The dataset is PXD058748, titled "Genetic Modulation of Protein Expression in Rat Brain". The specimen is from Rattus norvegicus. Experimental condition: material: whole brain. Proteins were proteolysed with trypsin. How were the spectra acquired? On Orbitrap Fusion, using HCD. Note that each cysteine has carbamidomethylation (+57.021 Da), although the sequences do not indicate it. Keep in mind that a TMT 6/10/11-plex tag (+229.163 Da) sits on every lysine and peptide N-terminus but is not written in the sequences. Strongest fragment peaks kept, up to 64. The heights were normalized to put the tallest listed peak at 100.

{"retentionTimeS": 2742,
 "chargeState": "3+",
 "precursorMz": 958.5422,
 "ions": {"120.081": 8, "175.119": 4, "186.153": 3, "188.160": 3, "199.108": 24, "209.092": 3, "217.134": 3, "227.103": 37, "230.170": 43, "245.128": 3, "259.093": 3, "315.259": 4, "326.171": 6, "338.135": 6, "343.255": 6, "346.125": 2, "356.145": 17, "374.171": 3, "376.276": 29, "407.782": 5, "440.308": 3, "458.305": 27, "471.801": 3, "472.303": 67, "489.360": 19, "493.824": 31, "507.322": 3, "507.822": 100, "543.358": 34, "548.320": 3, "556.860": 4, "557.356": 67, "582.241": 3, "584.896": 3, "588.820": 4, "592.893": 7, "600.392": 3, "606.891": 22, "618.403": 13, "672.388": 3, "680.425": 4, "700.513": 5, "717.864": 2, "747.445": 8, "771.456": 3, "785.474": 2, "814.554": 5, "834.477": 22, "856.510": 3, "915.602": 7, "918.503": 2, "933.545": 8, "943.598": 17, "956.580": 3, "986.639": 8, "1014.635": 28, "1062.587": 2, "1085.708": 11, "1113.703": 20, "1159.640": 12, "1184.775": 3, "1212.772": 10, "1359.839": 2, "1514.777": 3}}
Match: IKNEAVVFPEEPEVSEELK, 0.99
Calculated monoisotopic mass: 2872.6042 Da; Precursor error: +0.2 ppm; Explained intensity: 82%; Backbone bonds with an ion: 16 of 18; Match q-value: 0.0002; Protein: Calcium/calmodulin-dependent protein kinase kinase 1 (Camkk1, P97756); Species: Rattus norvegicus; Residues the ladder does not order: P9-E11
Peak identities: 120.081 is imm. F, 199.108 is int. PE-CO, 209.092 is int. PE-H2O, 217.134 is int. FP-CO, 227.103 is int. PE, 230.170 is tag ion, 245.128 is int. FP, 259.093 is int. EE, 315.259 is a(1), 326.171 is int. PEV, 338.135 is int. PEE-H2O, 343.255 is b(1), 346.125 is int. SEE, 356.145 is int. PEE, 374.171 is int. FPE, 376.276 is y(1), 407.782 is b(3)^2, 472.303 is b(4)^2, 489.360 is y(2), 507.822 is b(5)^2, 557.356 is b(6)^2, 582.241 is int. PEEPE, 600.392 is y(3)-H2O, 606.891 is b(7)^2, 618.403 is y(3), 672.388 is int. KNEA, 680.425 is b(8)^2, 700.513 is b(2), 747.445 is y(4), 814.554 is b(3), 834.477 is y(5), 915.602 is a(4), 933.545 is y(6), 943.598 is b(4), 986.639 is a(5), 1014.635 is b(5), 1062.587 is y(7), 1085.708 is a(6), 1113.703 is b(6), 1159.640 is y(8), 1184.775 is a(7), 1212.772 is b(7), 1359.839 is b(8), 1514.777 is y(11)